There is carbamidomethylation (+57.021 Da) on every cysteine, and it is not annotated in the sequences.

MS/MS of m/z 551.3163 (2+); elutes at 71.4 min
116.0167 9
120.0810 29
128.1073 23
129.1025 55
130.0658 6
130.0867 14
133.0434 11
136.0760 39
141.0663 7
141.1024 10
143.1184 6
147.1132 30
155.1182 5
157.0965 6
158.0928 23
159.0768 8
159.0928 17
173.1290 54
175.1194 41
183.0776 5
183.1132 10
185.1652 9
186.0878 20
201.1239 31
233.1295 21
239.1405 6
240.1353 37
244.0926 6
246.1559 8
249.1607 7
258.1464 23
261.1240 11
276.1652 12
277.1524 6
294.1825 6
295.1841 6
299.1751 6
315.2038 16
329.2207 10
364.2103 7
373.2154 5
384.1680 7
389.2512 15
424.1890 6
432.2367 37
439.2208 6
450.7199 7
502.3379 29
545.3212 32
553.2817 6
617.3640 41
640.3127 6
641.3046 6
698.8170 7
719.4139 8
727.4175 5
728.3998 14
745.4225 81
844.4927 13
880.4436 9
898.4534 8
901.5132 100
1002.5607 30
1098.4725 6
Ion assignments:
- y8, 901.5132
- y6, 745.4225
- int. GV-CO, 129.1025
- a2, 173.1290
- y1, 175.1194
- y5, 617.3640
- b3-H2O, 240.1353
- b2, 201.1239
- y9, 1002.5607
- y4, 502.3379
- y1-NH3, 158.0928
- b3, 258.1464
- y3, 389.2512
- y6-NH3, 728.3998
- y7, 844.4927
- y2, 276.1652
- b2-H2O, 183.1132
- int. TG, 159.0768
- y6-H2O^2+, 364.2103
- int. TG-H2O, 141.0663
- int. GV, 157.0965
- int. QD, 244.0926
- y6-H2O, 727.4175
- y6^2+, 373.2154
Sequence: VTGVQDILTR
Posterior probability: 0.99
Molecular formula: C47H84N14O16; Precursor error: -0.8 ppm; Explained intensity: 57%; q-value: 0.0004; Measured neutral mass: 1100.618 Da; Residues whose order the peaks leave open: none

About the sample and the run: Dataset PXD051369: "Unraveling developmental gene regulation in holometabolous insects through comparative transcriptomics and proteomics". Sample organism: Bombyx mori. Recorded for this sample: material: whole animal; time: pupa, day 3 post-pupation; stage: pupa. Protease used: trypsin. Data were collected with HCD fragmentation on Orbitrap Exploris 480.